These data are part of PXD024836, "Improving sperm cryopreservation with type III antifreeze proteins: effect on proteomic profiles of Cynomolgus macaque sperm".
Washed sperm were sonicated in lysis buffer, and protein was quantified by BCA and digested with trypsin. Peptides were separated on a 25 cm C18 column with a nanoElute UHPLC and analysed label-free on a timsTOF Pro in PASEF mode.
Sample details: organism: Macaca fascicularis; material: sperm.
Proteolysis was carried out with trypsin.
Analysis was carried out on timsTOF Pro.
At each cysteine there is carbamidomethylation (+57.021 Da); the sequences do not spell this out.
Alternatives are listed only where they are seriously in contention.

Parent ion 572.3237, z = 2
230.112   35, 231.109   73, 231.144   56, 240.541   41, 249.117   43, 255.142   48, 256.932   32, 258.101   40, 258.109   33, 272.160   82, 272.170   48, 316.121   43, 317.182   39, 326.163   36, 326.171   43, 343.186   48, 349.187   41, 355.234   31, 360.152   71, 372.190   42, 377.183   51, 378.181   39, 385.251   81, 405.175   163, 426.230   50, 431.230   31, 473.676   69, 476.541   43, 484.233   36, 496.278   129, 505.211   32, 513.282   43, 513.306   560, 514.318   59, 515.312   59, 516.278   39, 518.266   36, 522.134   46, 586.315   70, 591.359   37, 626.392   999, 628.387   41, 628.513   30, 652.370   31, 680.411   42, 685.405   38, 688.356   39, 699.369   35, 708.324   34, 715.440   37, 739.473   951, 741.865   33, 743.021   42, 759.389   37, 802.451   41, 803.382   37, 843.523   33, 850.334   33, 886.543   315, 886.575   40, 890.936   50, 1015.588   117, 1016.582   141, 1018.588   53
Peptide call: AGEFLLQIPR
Confidence: 99%
Not ruled out: none
Mods: none | Calculated monoisotopic mass: 1142.6448 Da | Error: -10.4 ppm | Intensity explained: 61% | Bond coverage: 7 of 9 | Residues whose order the peaks leave open: A1-G2, P9-R10
Ion assignments:
- 626.392: y5+
- 739.473: y6+
- 513.306: y4+
- 886.543: y7+
- 405.175: b4+
- 496.278: y4-NH3+
- 1015.588: y8+
- 385.251: y3+
- 255.142: y2-NH3+
- 272.170: y2+
- 759.389: b7+
- 518.266: b5+
- 230.112: a3+
- 258.109: b3+